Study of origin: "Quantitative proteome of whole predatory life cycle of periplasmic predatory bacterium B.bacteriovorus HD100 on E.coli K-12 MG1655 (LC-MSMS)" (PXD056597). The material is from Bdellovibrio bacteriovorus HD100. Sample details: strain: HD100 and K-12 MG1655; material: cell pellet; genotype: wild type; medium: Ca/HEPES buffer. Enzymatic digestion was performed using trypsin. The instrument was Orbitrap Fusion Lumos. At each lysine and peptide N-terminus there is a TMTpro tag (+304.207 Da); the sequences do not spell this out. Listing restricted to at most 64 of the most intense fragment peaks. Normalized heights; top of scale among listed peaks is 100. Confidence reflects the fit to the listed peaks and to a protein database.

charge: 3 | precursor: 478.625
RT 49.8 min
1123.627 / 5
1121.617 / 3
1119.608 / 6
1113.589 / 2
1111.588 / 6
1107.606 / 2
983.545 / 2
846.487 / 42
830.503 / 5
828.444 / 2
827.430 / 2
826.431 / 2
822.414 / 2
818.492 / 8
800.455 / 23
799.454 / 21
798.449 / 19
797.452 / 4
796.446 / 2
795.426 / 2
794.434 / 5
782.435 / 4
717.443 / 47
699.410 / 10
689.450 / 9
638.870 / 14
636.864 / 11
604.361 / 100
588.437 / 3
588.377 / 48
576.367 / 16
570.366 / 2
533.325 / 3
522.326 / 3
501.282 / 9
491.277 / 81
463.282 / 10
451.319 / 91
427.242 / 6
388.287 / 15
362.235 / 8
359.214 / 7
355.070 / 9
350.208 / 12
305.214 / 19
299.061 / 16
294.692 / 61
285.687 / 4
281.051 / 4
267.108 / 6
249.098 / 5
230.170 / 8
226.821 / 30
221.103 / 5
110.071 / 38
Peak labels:
mz,ion
110.071,imm. H
249.098,internal-EH-H2O
267.108,internal-EH
294.692,y2^2
305.214,whole tag
350.208,y3-H2O^2
359.214,y3^2
362.235,b1
451.319,y1
463.282,a2
491.277,b2
570.366,y2-H2O
576.367,a3
588.377,y2
604.361,b3
689.450,a4
699.410,y3-H2O
717.443,b4
818.492,a5
830.503,y4
846.487,b5
983.545,b6
Sequence: GELLEHK 0.99
Mods: only the fixed ones | Theoretical neutral mass: 1432.8535 Da | Explained intensity: 71% | Backbone bonds with an ion: 6 of 6 | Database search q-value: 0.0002 | Source protein: Cation efflux system protein, AcrB/AcrD/AcrF family protein (Bd2226, Q6ML00) | Residues: 471-477 | Protein's organism: Bdellovibrio bacteriovorus | Precursor neutral mass: 1432.853 Da